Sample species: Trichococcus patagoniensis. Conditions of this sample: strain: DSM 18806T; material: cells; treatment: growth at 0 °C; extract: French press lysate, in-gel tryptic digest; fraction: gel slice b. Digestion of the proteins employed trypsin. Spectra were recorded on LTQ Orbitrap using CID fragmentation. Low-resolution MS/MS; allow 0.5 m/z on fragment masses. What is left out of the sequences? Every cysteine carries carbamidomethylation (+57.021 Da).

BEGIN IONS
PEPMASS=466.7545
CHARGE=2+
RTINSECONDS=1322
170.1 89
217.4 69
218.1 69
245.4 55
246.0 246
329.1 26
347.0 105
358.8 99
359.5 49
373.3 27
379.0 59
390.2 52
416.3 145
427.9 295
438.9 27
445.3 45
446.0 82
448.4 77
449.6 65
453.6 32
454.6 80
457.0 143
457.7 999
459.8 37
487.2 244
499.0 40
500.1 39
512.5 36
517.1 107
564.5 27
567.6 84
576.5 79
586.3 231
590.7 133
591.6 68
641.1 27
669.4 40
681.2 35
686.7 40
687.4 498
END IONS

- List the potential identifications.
  NMTVAGLAR, probability 0.99

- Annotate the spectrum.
  218.1 a(2)
246.0 b(2) or y(2)
329.1 b(3)-18
347.0 b(3)
416.3 y(4)
446.0 b(4)
457.7 p-18(2+)
487.2 y(5)
499.0 b(5)-18
517.1 b(5)
586.3 y(6)
687.4 y(7)

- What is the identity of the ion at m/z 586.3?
  The m/z 586.3 peak is y(6), meaning the last 6 residues (VAGLAR), charge 1+.

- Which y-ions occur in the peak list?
  y4, y5, y6 and y7.

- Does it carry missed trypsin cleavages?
  Missed cleavages: none.

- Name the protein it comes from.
  2-isopropylmalate synthase (leuA, A0A2T5IAV5), residues 69 to 77.